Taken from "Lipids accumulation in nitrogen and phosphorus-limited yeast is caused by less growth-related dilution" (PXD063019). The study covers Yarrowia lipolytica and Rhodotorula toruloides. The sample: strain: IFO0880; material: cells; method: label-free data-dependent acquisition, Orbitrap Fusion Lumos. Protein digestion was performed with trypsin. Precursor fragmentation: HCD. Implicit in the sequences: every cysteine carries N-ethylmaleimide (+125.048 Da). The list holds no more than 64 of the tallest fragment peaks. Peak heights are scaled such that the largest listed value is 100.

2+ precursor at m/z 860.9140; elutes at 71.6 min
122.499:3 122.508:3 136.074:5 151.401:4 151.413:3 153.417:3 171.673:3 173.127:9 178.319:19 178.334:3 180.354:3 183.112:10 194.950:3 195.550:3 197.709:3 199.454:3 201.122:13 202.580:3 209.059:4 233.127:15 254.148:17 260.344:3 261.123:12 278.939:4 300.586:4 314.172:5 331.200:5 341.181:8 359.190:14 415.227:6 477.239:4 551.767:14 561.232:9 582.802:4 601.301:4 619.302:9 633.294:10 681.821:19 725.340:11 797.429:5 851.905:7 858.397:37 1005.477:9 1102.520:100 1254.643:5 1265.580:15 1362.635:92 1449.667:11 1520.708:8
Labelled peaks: 561.23: y4; 858.40: y7; 1005.48: y8; 1102.52: y9; 551.77: y9 2+; 1265.58: y10; 633.29: y10 2+; 1362.64: y11; 681.82: y11 2+; 1449.67: y12; 725.34: y12 2+; 1520.71: y13; 201.12: b2; 359.19: b4; 619.30: b6; 183.11: b2-H2O; 254.15: b3-H2O; 341.18: b4-H2O; 601.30: b6-H2O; 173.13: a2; 851.91: precursor-H2O 2+; 233.13: int. PY-CO; 261.12: int. PY; 136.07: immonium Y
Proposed sequence: VTASPYPFPTVCADK (99%)
Modified residues: only the fixed ones
Elemental formula: C79H117N17O24S
Monoisotopic mass: 1719.8178 Da
Error: -2.5 ppm
Explained intensity: 81%
Backbone bonds with an ion: 8 of 14
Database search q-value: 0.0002